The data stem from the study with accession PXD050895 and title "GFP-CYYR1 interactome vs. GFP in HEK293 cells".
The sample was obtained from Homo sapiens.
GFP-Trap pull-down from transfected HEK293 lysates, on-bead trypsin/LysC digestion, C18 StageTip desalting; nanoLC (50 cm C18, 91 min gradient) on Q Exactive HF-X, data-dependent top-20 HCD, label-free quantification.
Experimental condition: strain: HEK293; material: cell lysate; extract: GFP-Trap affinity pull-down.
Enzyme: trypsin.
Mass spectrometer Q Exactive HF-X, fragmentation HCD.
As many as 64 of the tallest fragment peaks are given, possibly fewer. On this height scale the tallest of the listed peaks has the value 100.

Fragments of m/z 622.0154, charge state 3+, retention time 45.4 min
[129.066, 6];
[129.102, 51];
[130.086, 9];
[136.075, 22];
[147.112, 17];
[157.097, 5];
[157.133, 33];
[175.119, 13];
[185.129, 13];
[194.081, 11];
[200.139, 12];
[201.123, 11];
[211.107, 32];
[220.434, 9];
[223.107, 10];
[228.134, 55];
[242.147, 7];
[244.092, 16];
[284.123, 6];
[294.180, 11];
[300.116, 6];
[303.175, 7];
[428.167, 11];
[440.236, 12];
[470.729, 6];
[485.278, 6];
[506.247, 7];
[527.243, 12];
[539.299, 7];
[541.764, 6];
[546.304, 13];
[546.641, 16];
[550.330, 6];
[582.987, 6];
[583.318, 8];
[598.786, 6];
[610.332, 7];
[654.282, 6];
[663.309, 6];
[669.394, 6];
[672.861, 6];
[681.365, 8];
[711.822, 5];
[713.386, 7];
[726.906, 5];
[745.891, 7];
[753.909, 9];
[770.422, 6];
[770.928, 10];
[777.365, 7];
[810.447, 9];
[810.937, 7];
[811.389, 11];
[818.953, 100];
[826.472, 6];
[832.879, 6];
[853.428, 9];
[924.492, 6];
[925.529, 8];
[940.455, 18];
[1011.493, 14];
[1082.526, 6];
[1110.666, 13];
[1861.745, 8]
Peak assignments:
* 147.11 = y1+ +K
* 294.18 = y2+ +F
* 550.33 = y4+ +KQ
* 713.39 = y5+ +Y
* 826.47 = y6+ +I
* 925.53 = y7+ +V
* 1110.67 = y9+ +GK
* 669.39 = y11++ +QV
* 726.91 = y12++ +D
* 770.42 = y13++ +S
* 818.95 = y14++ +P
* 546.30 = y14+++
* 228.13 = b2+ +VQ
* 527.24 = b5+ +PSD
* 811.39 = b8+ +QVG
* 129.10 = y1-H2O+
* 130.09 = y1-NH3+
* 810.45 = y14-NH3++
* 211.11 = b2-NH3+
* 200.14 = a2+
* 157.10 = int VG
* 244.09 = int DQ
* 300.12 = int PSD
* 136.08 = immonium Y
* 546.64 = y14+++ isotope
* 770.93 = y13++ isotope
Leading candidate: VQPSDQVGKVIYKQFK
Confidence: near certain
Other contenders: none in contention
Molecular formula: C86H138N22O24
Explained intensity: 58%
Bonds covered: 12 of 15
Protein match: Cystathionine beta-synthase (CBS, P35520)
Protein positions: 473-488
Taxon: Homo sapiens
Observed mass: 1863.024 Da
Order not fixed by the main ion series: V1-Q2, Q6-V7, K13-Q14
Likely co-fragmented peptide: ALQDLENAASGDAAVHQR (3+, m/z 622.64): y1+ 175.12, b2+ 185.13, y2+ 303.18, y3+ 440.24, y4+ 539.30, y8+ 853.43, y9+ 940.46, y10+ 1011.49, y11+ 1082.53